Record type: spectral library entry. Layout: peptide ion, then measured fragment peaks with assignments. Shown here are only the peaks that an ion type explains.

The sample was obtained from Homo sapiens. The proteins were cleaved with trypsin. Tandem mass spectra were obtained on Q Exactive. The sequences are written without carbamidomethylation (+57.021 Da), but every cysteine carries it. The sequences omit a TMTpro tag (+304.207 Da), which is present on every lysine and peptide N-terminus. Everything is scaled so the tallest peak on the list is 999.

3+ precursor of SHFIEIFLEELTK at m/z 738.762
390.200	95 <int. FIE>
451.319	999 <y1+>
529.305	105 <b2+>
552.367	923 <y2+>
665.453	328 <y3+>
676.371	80 <b3+>
776.484	155 <y4-H2O+>
794.491	162 <y4+>
905.524	128 <y5-H2O+>
923.535	207 <y5+>
1031.585	259 <b6+>
Estimated probability: 99%